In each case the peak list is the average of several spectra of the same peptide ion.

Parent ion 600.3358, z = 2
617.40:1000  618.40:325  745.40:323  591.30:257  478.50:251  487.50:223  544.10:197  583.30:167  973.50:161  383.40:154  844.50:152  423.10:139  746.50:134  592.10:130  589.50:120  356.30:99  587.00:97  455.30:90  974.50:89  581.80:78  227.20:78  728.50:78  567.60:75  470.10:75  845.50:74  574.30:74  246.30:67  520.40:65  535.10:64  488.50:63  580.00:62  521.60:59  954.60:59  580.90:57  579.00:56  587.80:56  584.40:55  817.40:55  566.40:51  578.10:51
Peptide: ILEVQPHHAR - secure
Modifications: none
Elemental formula: C53H86N18O14
Calculated mass: 1198.6571 Da
Matched intensity: 75%
Backbone bonds with an ion: 8 of 9
Peak labels: 227.20 b2, 246.30 y2, 356.30 b3, 383.40 y3, 423.10 y7^2+, 455.30 b4, 487.50 y8^2+, 520.40 y4, 544.10 y9^2+, 566.40 b5-NH3, 583.30 b5, 584.40 b5 iso1, 591.30 prec-H2O^2+, 617.40 y5, 618.40 y5 iso1, 728.50 y6-NH3, 745.40 y6, 746.50 y6 iso1, 817.40 b7, 844.50 y7, 845.50 y7 iso1, 954.60 b8, 973.50 y8, 974.50 y8 iso1

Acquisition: Taxon: Rattus norvegicus. MS/MS fragmentation: CID. Low-resolution MS/MS; allow 0.5 m/z on fragment masses.